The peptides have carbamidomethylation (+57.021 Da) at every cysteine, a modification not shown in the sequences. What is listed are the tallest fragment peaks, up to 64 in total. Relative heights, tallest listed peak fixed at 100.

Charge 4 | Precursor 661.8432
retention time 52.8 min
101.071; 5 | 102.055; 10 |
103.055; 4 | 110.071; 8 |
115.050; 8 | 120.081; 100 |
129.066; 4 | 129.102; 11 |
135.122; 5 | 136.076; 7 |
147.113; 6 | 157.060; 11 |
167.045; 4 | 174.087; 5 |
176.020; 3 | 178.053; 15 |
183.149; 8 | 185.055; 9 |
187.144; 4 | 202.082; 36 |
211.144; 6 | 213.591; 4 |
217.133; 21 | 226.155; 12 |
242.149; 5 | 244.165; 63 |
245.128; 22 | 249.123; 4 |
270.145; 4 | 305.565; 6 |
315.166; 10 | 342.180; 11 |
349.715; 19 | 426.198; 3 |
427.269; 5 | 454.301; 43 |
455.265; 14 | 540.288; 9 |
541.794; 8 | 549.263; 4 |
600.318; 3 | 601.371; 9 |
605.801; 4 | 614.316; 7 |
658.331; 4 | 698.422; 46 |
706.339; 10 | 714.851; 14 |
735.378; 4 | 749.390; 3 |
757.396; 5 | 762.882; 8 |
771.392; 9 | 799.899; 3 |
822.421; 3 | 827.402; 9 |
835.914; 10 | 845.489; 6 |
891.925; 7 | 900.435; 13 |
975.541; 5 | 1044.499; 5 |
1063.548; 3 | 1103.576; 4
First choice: SNLQQLHLEHNNLEEFPFPLPK (confidence 99%)
Chemical formula: C121H182N32O35
Monoisotopic mass: 2643.3445 Da
Precursor mass error: -0.3 ppm
Bond coverage: 12 of 21
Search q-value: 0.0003
Neutral mass: 2643.344 Da
Peptide ends: one end was not made by the enzyme
Interpreted peaks: [(147.113, "y1"), (244.165, "y2"), (454.301, "y4"), (601.371, "y5"), (698.422, "y6"), (349.715, "y6(2+)"), (845.489, "y7"), (1103.576, "y9"), (202.082, "b2"), (315.166, "b3"), (1063.548, "b9"), (714.851, "b12(2+)"), (771.392, "b13(2+)"), (835.914, "b14(2+)"), (900.435, "b15(2+)"), (129.102, "y1-H2O"), (226.155, "y2-H2O"), (600.318, "y10-NH3(2+)"), (185.055, "b2-NH3"), (426.198, "b4-NH3"), (706.339, "b12-NH3(2+)"), (762.882, "b13-NH3(2+)"), (827.402, "b14-NH3(2+)"), (891.925, "b15-NH3(2+)"), (174.087, "a2"), (183.149, "int. PL-CO"), (211.144, "int. PL"), (217.133, "int. FP-CO"), (242.149, "int. LQ"), (245.128, "int. FP"), (342.180, "int. PFP"), (455.265, "int. PFPL"), (101.071, "Imm-Q"), (102.055, "Imm-E"), (110.071, "Imm-H"), (120.081, "Imm-F")]

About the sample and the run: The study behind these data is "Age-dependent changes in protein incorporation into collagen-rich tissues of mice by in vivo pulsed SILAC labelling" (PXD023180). Sample from Mus musculus. Male mice were fed a heavy-lysine SILAC diet for 3-week pulses at different ages (weaning to 7 weeks, with or without a 3-week light chase; 12–15 weeks; 42–45 weeks). The study measured new protein incorporation into cartilage, bone, skin and plasma to follow proteome turnover during skeletal growth and ageing. Experimental condition: treatment: pulsed SILAC heavy lysine diet. The enzyme used for digestion was trypsin. MS/MS fragmentation: HCD.